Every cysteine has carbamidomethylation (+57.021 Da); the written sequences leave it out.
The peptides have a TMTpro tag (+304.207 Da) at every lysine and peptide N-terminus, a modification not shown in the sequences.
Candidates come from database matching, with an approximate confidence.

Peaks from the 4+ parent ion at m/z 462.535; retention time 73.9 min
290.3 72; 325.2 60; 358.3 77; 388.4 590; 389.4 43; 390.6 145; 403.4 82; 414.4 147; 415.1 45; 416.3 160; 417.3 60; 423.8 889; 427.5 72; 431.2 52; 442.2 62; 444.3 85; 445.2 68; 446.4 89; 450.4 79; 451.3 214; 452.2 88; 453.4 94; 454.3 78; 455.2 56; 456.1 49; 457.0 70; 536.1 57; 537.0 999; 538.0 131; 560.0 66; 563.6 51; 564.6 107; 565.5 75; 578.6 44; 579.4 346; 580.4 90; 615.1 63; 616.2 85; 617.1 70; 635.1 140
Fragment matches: y4(2+) (388.4), y5(3+) (403.4), y1 (451.3), y1 M+1 (452.2), b4(2+) (537.0), y2 (579.4), y2 M+1 (580.4), b6(2+) (635.1)
Leading candidate: STM[Oxidation]KPVQK (95%)
Mods: oxidation on M3
Chemical formula: C63[13C]21H146N14[15N]6O22S
Calculated monoisotopic mass: 1846.1168 Da
Explained intensity: 44%
Cleavages seen: 4 of 7
Measured neutral mass: 1846.111 Da
Residues the ladder does not order: S1-M3, P5-V6

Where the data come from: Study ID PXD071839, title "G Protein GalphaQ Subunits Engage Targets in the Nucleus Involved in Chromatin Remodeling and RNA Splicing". The sample is from Homo sapiens. Sample conditions: strain: HEK293A; material: cells; extract: streptavidin pulldown of biotinylated proteins; multiplexed conditions: Galphaq(Q209L)-TurboID, Galphaq(wild type)-TurboID, TurboID-CaaX control. Peptides were produced with trypsin as the protease. Instrument: Orbitrap Fusion (fragmentation by CID). Low-resolution MS/MS; allow 0.5 m/z on fragment masses.